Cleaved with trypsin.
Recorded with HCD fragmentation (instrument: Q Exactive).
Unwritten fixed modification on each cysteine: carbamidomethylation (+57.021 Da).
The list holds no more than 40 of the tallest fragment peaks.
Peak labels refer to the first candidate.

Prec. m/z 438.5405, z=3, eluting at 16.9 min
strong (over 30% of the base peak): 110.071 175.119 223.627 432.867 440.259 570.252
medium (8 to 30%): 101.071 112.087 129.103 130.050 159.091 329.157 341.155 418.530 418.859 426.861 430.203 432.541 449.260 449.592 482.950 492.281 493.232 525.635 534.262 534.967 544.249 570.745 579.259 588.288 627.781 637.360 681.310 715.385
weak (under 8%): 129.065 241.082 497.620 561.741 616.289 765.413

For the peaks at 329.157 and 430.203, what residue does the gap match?
The spacing comes out at 101.046. That corresponds to threonine (T), residue mass 101.048.

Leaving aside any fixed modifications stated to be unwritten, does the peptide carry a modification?
No, none.

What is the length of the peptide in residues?
10 residues long.

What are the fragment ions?
y1 +R = 175.119 | y3++ +RD = 223.627 | y7++ = 493.232 | y9++ +GD = 579.259 | b3 +RGD = 329.157 | b4 +T = 430.203 | b5 +W = 616.289 | b9++ = 570.252 | y4-NH3 = 544.249 | y5-NH3 = 681.310 | y5-NH3++ = 341.155 | y9-NH3++ = 570.745 | b9-NH3++ = 561.741 | a5 = 588.288 | p-H2O+++ = 432.541 | p-NH3+++ = 432.867 | imm. H = 110.071 | imm. R-NH3 = 112.087 | imm. W = 159.091

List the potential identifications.
* RGDTWHDRDR (firm)

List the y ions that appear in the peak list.
y1, y3, y7 and y9.